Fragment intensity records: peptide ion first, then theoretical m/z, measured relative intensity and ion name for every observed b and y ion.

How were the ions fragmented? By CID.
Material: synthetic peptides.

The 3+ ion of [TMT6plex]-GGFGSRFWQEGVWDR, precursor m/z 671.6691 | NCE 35
[
> 396.222 : 6 (b6++)
> 469.756 : 1 (b7++)
> 476.225 : 2 (y3)
> 491.282 : 3 (b3)
> 538.251 : 2 (y8++)
> 548.303 : 4 (b4)
> 562.796 : 3 (b8++)
> 575.294 : 3 (y4)
> 611.786 : 1 (y9++)
> 626.825 : 9 (b9++)
> 632.315 : 18 (y5)
> 635.335 : 13 (b5)
> 689.836 : 2 (y10++)
> 691.346 : 13 (b10++)
> 719.857 : 8 (b11++)
> 733.352 : 3 (y11++)
> 761.358 : 7 (y6)
> 769.391 : 24 (b12++)
> 791.436 : 1 (b6)
> 835.397 : 1 (y13++)
> 862.431 : 10 (b13++)
> 863.908 : 4 (y14++)
> 889.416 : 5 (y7)
> 919.944 : 100 (b14++)
> 1075.496 : 3 (y8)
> 1222.564 : 3 (y9)
]

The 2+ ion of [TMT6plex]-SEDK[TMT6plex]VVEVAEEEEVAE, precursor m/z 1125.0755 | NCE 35
[
> 561.272 : 8 (b3)
> 576.251 : 1 (y5)
> 672.892 : 6 (b8++)
> 708.411 : 4 (b9++)
> 772.932 : 10 (b10++)
> 834.336 : 3 (y7)
> 837.454 : 18 (b11++)
> 844.943 : 7 (y13++)
> 901.975 : 22 (b12++)
> 902.457 : 18 (y14++)
> 905.373 : 3 (y8)
> 918.530 : 5 (b4)
> 966.978 : 100 (y15++)
> 1004.442 : 3 (y9)
> 1016.030 : 58 (b14++)
> 1017.598 : 9 (b5)
> 1051.549 : 60 (b15++)
> 1245.709 : 6 (b7)
> 1344.777 : 9 (b8)
> 1415.815 : 6 (b9)
> 1544.857 : 3 (b10)
> 1673.900 : 2 (b11)
> 1688.879 : 2 (y13)
]

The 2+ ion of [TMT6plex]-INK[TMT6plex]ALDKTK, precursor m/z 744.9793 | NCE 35
[
> 248.160 : 3 (y2)
> 302.687 : 2 (y5++)
> 338.205 : 1 (y6++)
> 343.254 : 37 (b1)
> 376.255 : 100 (y3)
> 443.300 : 4 (b4++)
> 457.297 : 22 (b2)
> 491.282 : 18 (y4)
> 516.834 : 4 (y7++)
> 557.355 : 13 (b6++)
> 573.856 : 7 (y8++)
> 604.366 : 32 (y5)
> 621.403 : 7 (b7++)
> 671.927 : 17 (b8++)
> 675.404 : 10 (y6)
> 814.555 : 4 (b3)
> 885.592 : 28 (b4)
> 998.676 : 4 (b5)
> 1032.661 : 11 (y7)
> 1113.703 : 37 (b6)
> 1146.704 : 34 (y8)
> 1241.798 : 2 (b7)
]